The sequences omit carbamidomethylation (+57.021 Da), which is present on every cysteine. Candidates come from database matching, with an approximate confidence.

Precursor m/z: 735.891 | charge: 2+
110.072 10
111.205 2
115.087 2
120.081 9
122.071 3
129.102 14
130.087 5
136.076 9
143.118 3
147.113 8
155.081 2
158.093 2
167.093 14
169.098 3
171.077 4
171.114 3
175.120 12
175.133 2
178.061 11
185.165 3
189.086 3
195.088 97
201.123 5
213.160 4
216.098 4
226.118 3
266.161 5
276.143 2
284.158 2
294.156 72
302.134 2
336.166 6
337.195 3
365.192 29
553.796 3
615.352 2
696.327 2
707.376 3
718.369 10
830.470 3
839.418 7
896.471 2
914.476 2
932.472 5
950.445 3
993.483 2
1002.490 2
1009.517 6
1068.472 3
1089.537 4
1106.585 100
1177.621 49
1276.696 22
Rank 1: GHVAPGLYSTLAER (0.99)
Mods: none
Monoisotopic mass: 1469.7627 Da
Order not shown by the fragments: G6-L7, Y8-E13
Fragment annotation:
110.072 10 imm(H)
111.205 2 n/a
115.087 2 n/a
120.081 9 n/a
122.071 3 n/a
129.102 14 n/a
130.087 5 n/a
136.076 9 imm(Y)
143.118 3 int. VA-CO
147.113 8 n/a
155.081 2 int. PG
158.093 2 y1-NH3+
167.093 14 a2+
169.098 3 int. AP
171.077 4 int. ST-H2O
171.114 3 int. VA
175.120 12 y1+
175.133 2 n/a
178.061 11 n/a
185.165 3 n/a
189.086 3 int. ST
195.088 97 b2+
201.123 5 n/a
213.160 4 n/a
216.098 4 n/a
226.118 3 int. APG
266.161 5 a3+
276.143 2 b3-H2O+
284.158 2 n/a
294.156 72 b3+
302.134 2 n/a
336.166 6 n/a
337.195 3 n/a
365.192 29 b4+
553.796 3 y10++
615.352 2 n/a
696.327 2 n/a
707.376 3 y13++
718.369 10 n/a
830.470 3 n/a
839.418 7 y7+
896.471 2 n/a
914.476 2 n/a
932.472 5 n/a
950.445 3 n/a
993.483 2 n/a
1002.490 2 n/a
1009.517 6 y9+
1068.472 3 n/a
1089.537 4 n/a
1106.585 100 y10+
1177.621 49 y11+
1276.696 22 y12+

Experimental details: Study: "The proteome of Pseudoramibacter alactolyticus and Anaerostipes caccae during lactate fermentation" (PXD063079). Species listed for the study: Anaerostipes caccae and Pseudoramibacter alactolyticus. Conditions of this sample: material: cells; time: mid-exponential phase. Protein digestion was performed with trypsin. Peptides were fragmented with HCD and the spectra were recorded on Q Exactive.